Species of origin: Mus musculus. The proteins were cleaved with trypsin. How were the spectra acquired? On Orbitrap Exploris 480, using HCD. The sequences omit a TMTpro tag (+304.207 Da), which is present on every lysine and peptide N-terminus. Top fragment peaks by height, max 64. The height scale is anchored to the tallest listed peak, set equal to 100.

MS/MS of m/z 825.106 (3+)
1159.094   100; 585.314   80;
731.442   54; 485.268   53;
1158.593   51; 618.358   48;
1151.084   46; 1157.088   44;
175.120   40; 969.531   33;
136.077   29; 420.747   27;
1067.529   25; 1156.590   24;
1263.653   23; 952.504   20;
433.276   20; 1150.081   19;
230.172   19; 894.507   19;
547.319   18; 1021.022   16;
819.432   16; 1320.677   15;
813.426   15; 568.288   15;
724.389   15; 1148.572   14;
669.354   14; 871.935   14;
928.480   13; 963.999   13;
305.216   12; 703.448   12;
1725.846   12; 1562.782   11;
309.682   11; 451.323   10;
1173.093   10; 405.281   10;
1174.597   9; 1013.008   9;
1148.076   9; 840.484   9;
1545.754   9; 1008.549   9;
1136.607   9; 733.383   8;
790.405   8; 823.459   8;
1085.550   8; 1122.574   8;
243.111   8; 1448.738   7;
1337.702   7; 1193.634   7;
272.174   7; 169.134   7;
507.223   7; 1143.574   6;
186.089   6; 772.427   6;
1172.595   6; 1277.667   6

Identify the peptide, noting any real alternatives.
{"QNALYNQGPVDEVRPANQR": "99%"}

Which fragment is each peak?
136.08	immonium Y
175.12	y1
186.09	int. NA
243.11	int. NQ
305.22	tag ion
405.28	a1
420.75	y7^2
433.28	b1
485.27	y8^2
547.32	b2
568.29	y5-17
585.31	y5
618.36	b3
669.35	y12^2
703.45	a4
724.39	y6-17
731.44	b4
733.38	y13^2
790.41	y14^2
819.43	precursor-17^3
823.46	y7-17
840.48	y7
871.94	y15^2
894.51	b5
928.48	y16^2
952.50	y8-17
964.00	y17^2
969.53	y8
1008.55	b6
1021.02	y18^2
1067.53	y9-17
1136.61	b7
1193.63	b8
1263.65	y11-17
1320.68	y12-17
1337.70	y12
1448.74	y13-17
1562.78	y14-17
1725.85	y15-17